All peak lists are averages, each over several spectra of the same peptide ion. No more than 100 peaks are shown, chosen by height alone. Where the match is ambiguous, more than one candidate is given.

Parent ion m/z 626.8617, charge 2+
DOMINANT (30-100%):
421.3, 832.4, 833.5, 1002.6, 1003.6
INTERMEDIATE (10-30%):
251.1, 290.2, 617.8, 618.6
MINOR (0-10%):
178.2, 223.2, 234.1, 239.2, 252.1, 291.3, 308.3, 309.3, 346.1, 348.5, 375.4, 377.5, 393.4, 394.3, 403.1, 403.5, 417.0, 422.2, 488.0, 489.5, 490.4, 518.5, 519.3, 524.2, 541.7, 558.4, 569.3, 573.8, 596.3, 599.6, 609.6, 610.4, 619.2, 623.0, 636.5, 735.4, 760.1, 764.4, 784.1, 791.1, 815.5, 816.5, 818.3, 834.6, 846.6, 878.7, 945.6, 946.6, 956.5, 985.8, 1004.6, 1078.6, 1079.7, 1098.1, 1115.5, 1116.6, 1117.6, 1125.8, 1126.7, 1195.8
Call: HLGLPVFNTVR
Chance of being right: 99%
Elemental formula: C58H93N17O14 | Theoretical neutral mass: 1251.7088 Da | Matched intensity: 83% | Protein match: Succinate--CoA ligase [ADP-forming] subunit alpha (sucD, P0AGE9) | Taxon: Escherichia coli
Peak labels:
a2: 223.2
b2: 251.1
b3-H2O: 290.2
b3: 308.3
a4: 393.4
y7++: 417.0
b4: 421.3
b4 iso1: 422.2
y10++: 558.4
precursor-H2O++: 617.8
y5-NH3: 619.2
y7: 832.4
y7 iso1: 833.5
y8: 945.6
y8 iso1: 946.6
y9: 1002.6
y9 iso1: 1003.6
b10: 1078.6
b10 iso1: 1079.7
y10: 1115.5
y10 iso1: 1116.6

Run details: Sample organism: Escherichia coli. MS/MS fragmentation: CID. MS2 resolution: low (0.5 m/z tolerance).